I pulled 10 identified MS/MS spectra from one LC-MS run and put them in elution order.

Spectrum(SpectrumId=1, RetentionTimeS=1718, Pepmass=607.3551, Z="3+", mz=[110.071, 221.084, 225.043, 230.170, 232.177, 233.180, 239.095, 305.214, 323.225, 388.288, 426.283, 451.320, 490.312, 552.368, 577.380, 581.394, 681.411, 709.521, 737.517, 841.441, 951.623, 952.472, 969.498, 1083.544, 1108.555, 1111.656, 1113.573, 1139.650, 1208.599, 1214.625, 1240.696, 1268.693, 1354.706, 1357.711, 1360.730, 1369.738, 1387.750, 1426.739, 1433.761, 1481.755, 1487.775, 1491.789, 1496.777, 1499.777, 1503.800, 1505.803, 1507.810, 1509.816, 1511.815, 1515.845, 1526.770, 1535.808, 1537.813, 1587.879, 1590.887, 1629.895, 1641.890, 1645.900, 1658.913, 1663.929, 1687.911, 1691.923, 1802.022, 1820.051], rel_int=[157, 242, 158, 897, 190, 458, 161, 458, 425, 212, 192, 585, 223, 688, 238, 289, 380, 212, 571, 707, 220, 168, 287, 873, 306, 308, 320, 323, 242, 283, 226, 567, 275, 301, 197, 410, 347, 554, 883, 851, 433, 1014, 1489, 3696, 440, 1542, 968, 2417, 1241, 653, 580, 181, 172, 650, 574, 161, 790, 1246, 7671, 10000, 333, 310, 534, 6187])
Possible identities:
* (tmtpro)-K(tmtpro)NQC(cam)ETK(tmtpro) | 0.90
Formula: C59[13C]21H137N15[15N]6O23S | Error: -0.5 ppm | Protein match: Prostaglandin-H2 D-isomerase (Ptgds, P22057) | Protein positions: 86-92
Fragment assignments:
ion	m/z
intact tag	305.21
b2^2	426.28
y1	451.32
b3^2	490.31
y2	552.37
y3	681.41
a1	709.52
b1	737.52
y4	841.44
a3	951.62
y5-NH3	952.47
y5	969.50
y6	1083.54
a4	1111.66
b4	1139.65
a5	1240.70
b5	1268.69
b6	1369.74
p	1820.05

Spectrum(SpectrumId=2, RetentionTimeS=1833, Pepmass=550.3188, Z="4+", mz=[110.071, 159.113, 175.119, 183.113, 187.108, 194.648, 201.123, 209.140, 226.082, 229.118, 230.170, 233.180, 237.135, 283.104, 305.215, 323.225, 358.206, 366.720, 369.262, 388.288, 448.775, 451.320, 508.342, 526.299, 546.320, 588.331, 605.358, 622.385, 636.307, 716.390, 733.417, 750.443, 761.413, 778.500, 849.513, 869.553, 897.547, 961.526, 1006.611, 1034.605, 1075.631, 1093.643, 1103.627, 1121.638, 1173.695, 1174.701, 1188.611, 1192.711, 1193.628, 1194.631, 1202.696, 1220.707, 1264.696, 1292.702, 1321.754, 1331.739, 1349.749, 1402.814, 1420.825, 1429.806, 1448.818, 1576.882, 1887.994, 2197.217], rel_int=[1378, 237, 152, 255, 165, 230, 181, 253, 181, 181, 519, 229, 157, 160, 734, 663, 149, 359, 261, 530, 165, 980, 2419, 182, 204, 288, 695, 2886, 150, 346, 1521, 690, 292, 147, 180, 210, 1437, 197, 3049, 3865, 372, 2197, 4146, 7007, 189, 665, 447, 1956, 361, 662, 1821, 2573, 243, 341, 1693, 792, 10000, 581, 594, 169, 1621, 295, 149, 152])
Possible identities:
* (tmtpro)-K(tmtpro)C(cam)HSVEVQNGK(tmtpro) | 0.99
Formula: C76[13C]21H163N21[15N]6O27S | Error: +0.1 ppm | Protein match: WD and tetratricopeptide repeats protein 1 (Wdtc1, A6ISW4) | Protein positions: 311-321
Fragment assignments:
ion	m/z
imm H	110.07
SV-CO internal	159.11
SV internal	187.11
VE-CO internal	201.12
VE internal	229.12
intact tag	305.22
b1^2	369.26
y1	451.32
y2	508.34
b8^3	526.30
y3-NH3	605.36
y3	622.39
y4-NH3	733.42
y4	750.44
y5	849.51
a2	869.55
b2	897.55
y6-NH3	961.53
a3	1006.61
b3	1034.61
a4	1093.64
b4-H2O	1103.63
b4	1121.64
a5	1192.71
b5-H2O	1202.70
b5	1220.71
a6	1321.75
b6-H2O	1331.74
b6	1349.75
a7	1420.83
b7	1448.82
b8	1576.88

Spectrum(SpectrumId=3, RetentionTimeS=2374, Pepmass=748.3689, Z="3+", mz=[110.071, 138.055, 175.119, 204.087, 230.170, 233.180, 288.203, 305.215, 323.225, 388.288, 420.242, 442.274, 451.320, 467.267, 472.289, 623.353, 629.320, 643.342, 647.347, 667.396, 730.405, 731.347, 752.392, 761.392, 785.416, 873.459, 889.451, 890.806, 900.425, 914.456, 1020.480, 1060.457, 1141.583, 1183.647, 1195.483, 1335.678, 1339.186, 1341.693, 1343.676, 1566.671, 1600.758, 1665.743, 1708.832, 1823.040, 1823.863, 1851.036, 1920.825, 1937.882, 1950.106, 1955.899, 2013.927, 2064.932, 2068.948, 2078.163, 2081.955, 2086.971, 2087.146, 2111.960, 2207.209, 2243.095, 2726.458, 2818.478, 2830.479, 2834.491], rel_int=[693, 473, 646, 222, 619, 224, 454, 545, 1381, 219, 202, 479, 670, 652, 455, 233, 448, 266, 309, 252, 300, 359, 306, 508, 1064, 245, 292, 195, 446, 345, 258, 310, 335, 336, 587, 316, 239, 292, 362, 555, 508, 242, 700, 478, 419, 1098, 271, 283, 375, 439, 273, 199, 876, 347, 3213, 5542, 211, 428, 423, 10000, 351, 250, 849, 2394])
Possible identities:
* (tmtpro)-DDK(tmtpro)SEC(cam)PC(cam)PEEIR | 0.90
Formula: C80[13C]14H153N21[15N]4O33S2 | Error: -0.3 ppm | Protein match: Ryanodine receptor 2 (Ryr2, B0LPN4) | Protein positions: 1973-1985
Fragment assignments:
ion	m/z
y1	175.12
y2	288.20
intact tag	305.22
b1	420.24
y5	643.34
y7	900.43
y8	1060.46
b5	1183.65
b6	1343.68
b8	1600.76
y11	1708.83
y12	1823.86
b11-H2O	1937.88
b11	1955.90
p	2243.10

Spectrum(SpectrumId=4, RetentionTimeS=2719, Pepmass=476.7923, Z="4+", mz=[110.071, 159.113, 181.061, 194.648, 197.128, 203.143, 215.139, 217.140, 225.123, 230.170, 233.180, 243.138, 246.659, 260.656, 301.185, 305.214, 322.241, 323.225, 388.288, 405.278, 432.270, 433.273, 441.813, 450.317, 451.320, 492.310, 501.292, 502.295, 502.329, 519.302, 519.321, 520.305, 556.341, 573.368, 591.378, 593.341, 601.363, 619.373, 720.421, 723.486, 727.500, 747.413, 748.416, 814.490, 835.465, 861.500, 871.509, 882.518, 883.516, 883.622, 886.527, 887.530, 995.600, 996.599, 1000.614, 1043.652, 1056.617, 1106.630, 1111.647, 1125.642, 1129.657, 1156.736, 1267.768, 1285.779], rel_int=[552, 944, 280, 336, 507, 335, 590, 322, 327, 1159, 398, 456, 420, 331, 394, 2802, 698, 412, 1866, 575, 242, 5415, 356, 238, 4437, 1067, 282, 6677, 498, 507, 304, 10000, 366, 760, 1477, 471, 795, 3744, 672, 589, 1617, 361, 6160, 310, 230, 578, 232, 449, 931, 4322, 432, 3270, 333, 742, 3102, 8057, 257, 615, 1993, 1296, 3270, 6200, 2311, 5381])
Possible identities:
* (tmtpro)-QSVELC(cam)K(tmtpro)K(tmtpro) | 0.99
Formula: C65[13C]21H149N15[15N]6O23S | Error: +1.0 ppm | Protein match: Clathrin heavy chain 1 (Cltc, P11442) | Protein positions: 1523-1530
Fragment assignments:
ion	m/z
intact tag	305.21
a1	405.28
b1	433.27
y1	451.32
a2	492.31
b2-H2O	502.30
b2	520.31
a3	591.38
C(cam)K(tmtpro) internal	593.34
b3-H2O	601.36
b3	619.37
a4	720.42
b4	748.42
ELC(cam)K(tmtpro) internal	835.47
b5	861.50
y2	883.62
y3	1043.65
y4	1156.74
y5-H2O	1267.77
y5	1285.78

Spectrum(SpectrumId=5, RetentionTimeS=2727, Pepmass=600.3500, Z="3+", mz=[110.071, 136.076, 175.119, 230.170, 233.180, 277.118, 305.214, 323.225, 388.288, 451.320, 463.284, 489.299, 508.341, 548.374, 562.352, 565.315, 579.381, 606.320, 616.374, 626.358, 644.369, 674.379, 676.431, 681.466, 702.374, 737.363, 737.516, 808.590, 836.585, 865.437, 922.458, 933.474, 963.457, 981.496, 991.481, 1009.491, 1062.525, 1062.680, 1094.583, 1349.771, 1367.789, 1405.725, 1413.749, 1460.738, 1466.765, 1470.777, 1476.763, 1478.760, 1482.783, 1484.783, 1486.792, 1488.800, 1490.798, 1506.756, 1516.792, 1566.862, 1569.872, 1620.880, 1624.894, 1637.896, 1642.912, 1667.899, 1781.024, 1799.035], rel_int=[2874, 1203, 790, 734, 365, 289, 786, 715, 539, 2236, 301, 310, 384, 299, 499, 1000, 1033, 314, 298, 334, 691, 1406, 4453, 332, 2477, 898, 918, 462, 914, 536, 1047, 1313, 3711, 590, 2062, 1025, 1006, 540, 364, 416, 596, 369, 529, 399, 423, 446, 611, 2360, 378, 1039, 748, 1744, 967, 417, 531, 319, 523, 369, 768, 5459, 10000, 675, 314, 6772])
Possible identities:
* (tmtpro)-K(tmtpro)VPEMSSVASR | 0.90
Formula: C65[13C]14H137N17[15N]4O23S | Error: +0.8 ppm
Fragment assignments:
ion	m/z
y1	175.12
intact tag	305.21
y6	606.32
y7	737.36
b1	737.52
a2	808.59
b2	836.59
y9	963.46
y10	1062.53
b4	1062.68
b7-H2O	1349.77
b7	1367.79
p	1799.04

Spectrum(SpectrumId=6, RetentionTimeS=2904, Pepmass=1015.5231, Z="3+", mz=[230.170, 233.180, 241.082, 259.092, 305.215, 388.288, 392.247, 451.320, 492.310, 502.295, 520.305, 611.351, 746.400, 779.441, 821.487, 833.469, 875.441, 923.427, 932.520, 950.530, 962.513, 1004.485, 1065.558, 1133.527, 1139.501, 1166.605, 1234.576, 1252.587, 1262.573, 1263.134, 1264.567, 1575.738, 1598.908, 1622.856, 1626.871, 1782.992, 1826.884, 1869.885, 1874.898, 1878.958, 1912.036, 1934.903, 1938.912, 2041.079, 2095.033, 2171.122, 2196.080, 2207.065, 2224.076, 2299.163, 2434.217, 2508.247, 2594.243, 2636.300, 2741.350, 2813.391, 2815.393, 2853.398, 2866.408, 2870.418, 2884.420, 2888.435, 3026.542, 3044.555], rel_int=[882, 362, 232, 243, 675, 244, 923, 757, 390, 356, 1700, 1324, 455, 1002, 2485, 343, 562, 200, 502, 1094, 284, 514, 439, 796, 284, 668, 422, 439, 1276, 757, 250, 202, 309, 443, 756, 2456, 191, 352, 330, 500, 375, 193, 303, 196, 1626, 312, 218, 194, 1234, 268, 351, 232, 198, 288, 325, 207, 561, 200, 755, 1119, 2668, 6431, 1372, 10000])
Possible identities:
* (tmtpro)-SQPEEEEEPSK(tmtpro)TDEPIC(cam)K(tmtpro) | 0.99
Formula: C111[13C]21H213N25[15N]6O47S | Error: -0.1 ppm
Fragment assignments:
ion	m/z
EE-H2O internal	241.08
EE internal	259.09
intact tag	305.22
b1	392.25
y1	451.32
a2	492.31
b2-H2O	502.30
b2	520.31
y2	611.35
b4	746.40
y4	821.49
PSK(tmtpro)TD internal	833.47
b5	875.44
y5-H2O	932.52
y5	950.53
PSK(tmtpro)TDE internal	962.51
b6	1004.49
y6	1065.56
b7	1133.53
y7	1166.61
a8	1234.58
b8	1262.57
y16^2	1263.13
y8	1598.91
y10	1782.99
b11	1878.96
y11	1912.04
y12	2041.08
b13	2095.03
a14	2196.08
b14-NH3	2207.07
b14	2224.08
y14	2299.16
b16	2434.22
y16-NH3	2508.25
b17	2594.24
y17-NH3	2636.30
p	3044.56

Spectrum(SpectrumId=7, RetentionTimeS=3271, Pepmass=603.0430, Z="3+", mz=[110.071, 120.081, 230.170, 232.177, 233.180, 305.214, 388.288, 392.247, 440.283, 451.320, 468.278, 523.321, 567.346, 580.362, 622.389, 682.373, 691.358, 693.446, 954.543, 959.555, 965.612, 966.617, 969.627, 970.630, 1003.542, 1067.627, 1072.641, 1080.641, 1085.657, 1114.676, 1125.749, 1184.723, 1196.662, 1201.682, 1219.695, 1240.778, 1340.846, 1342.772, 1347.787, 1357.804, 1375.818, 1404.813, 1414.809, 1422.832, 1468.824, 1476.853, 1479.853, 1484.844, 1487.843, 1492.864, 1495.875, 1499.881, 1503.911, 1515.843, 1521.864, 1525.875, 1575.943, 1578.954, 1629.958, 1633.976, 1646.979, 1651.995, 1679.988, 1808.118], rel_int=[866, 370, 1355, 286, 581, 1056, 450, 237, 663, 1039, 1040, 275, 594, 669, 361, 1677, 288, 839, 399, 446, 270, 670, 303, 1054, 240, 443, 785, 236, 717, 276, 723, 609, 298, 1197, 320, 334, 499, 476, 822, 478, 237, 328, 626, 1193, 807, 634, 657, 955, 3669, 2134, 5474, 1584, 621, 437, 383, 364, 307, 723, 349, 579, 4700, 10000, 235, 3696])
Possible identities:
* (tmtpro)-YVDK(tmtpro)LEK(tmtpro) | 0.90
Formula: C65[13C]21H142N12[15N]6O22 | Error: -0.1 ppm | Protein match: Ubiquitin carboxyl-terminal hydrolase (Usp5, A6ILL7) | Protein positions: 354-360
Fragment assignments:
ion	m/z
intact tag	305.21
a1	440.28
y1	451.32
b1	468.28
b2	567.35
y2	580.36
b3	682.37
y3	693.45
b4	1114.68
y4	1125.75
y5	1240.78

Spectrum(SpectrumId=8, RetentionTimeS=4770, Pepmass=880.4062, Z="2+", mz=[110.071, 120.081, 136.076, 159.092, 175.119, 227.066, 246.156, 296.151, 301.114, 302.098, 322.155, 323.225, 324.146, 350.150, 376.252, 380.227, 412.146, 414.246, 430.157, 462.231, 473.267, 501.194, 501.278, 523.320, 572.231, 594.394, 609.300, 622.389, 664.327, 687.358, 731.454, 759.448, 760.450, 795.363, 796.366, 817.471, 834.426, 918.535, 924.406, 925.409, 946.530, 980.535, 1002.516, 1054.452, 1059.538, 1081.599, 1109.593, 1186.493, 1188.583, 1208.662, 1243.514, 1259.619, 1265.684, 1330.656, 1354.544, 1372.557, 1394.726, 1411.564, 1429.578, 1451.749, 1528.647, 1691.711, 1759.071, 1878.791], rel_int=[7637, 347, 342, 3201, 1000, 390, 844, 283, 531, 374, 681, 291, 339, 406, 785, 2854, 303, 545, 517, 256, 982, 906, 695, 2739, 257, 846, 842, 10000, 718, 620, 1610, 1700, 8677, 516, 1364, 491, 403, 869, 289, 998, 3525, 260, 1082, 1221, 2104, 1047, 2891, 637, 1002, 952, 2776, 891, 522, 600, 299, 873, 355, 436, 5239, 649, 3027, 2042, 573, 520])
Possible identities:
* (ac)-SDGQAAEGPAFWSPAAR | 0.99
Formula: C77H110N22O26 | Error: +1.0 ppm | Protein match: GOLD domain-containing protein (Tmed8, A0ABK0M1P8) | Protein positions: 2-18
Fragment assignments:
ion	m/z
imm F	120.08
imm W	159.09
y1	175.12
b2-H2O	227.07
y2	246.16
b3	302.10
b4-H2O	412.15
y4	414.25
b4	430.16
b5	501.19
y5	501.28
b6	572.23
y6	687.36
y7	834.43
y9	1002.52
y10	1059.54
y11	1188.58
y12	1259.62
y13	1330.66

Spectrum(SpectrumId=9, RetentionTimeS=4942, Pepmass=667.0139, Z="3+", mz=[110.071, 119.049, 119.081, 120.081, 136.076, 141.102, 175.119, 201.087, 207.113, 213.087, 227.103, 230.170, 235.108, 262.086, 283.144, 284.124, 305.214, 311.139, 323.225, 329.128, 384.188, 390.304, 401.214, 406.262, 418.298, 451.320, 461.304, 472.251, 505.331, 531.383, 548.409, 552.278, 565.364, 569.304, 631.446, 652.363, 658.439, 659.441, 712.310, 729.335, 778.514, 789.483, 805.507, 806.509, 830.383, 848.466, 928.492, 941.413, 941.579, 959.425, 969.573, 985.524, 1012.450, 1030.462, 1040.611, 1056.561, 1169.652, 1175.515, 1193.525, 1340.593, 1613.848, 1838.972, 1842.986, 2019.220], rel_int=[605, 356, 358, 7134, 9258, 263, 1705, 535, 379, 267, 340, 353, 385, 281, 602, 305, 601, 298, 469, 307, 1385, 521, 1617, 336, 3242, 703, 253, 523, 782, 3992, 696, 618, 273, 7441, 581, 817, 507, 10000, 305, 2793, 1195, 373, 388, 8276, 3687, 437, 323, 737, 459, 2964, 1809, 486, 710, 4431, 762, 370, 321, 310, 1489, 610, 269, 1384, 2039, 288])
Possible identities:
* (tmtpro)-LLQFYAETC(cam)PAPER | 0.99
Formula: C84[13C]7H140N20[15N]2O26S | Error: -0.3 ppm | Protein match: Unconventional myosin-Ic (Myo1c, Q63355) | Protein positions: 134-147
Fragment assignments:
ion	m/z
imm F	120.08
imm Y	136.08
y1	175.12
AE internal	201.09
YA-CO internal	207.11
PE internal	227.10
YA internal	235.11
TC(cam) internal	262.09
FY-CO internal	283.14
intact tag	305.21
FY internal	311.14
C(cam)PA internal	329.13
y3-NH3	384.19
a1	390.30
y3	401.21
b1	418.30
y4	472.25
b2	531.38
y5-NH3	552.28
y5	569.30
a3	631.45
b3	659.44
y6-NH3	712.31
y6	729.34
a4	778.51
b4-NH3	789.48
b4	806.51
y7	830.38
y8-H2O	941.41
a5	941.58
y8	959.43
b5	969.57
y9-H2O	1012.45
y9	1030.46
b6	1040.61
b7	1169.65
y10-H2O	1175.52
y10	1193.53
y11	1340.59

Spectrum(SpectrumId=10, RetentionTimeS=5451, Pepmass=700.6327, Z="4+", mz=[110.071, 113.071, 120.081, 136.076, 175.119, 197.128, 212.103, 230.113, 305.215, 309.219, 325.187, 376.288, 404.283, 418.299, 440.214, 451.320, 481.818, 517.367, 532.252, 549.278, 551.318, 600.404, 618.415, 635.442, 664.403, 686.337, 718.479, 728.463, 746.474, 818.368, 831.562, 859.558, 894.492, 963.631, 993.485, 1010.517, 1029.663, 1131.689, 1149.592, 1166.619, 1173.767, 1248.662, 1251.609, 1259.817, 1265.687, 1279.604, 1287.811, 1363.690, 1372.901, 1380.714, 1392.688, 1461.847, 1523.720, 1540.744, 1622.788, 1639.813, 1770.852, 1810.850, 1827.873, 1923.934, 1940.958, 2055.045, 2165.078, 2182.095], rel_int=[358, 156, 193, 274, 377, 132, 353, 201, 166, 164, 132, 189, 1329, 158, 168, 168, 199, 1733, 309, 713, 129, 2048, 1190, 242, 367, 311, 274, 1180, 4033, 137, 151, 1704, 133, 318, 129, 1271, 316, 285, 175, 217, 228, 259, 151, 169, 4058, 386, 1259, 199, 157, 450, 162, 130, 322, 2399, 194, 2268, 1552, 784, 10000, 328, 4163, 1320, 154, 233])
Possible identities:
* (tmtpro)-VLTQLLGMVC(cam)DVRPQVHPNYR | 0.99
Formula: C117[13C]7H204N34[15N]2O33S2 | Error: +0.3 ppm
Fragment assignments:
ion	m/z
imm H	110.07
imm Y	136.08
y1	175.12
PN internal	212.10
TQ internal	230.11
intact tag	305.22
PQV internal	325.19
a1	376.29
b1	404.28
b2	517.37
y4-NH3	532.25
y4	549.28
b3-H2O	600.40
b3	618.42
y5	686.34
a4	718.48
b4-H2O	728.46
b4	746.47
a5	831.56
b5	859.56
y8-NH3	993.49
y8	1010.52
b7	1029.66
y9-NH3	1149.59
y9	1166.62
y10-NH3	1248.66
y10	1265.69
y11-NH3	1363.69
y11	1380.71
y12-NH3	1523.72
y12	1540.74
y13-NH3	1622.79
y13	1639.81
y14	1770.85
y15-NH3	1810.85
y15	1827.87
y16-NH3	1923.93
y16	1940.96
y18-NH3	2165.08
y18	2182.10

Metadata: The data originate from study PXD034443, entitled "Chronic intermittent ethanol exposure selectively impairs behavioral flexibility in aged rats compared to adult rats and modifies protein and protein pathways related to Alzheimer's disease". Sample species: Rattus norvegicus. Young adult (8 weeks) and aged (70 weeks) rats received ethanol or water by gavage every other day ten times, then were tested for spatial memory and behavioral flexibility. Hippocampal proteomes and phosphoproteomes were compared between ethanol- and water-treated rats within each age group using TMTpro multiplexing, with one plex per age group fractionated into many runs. Experimental condition: material: hippocampus; time: young adult (8 weeks old at start); tmt mix: ethanol gavage and water gavage rats; fraction: 10. Cleavage enzyme: trypsin. Spectra were acquired on Q Exactive HF.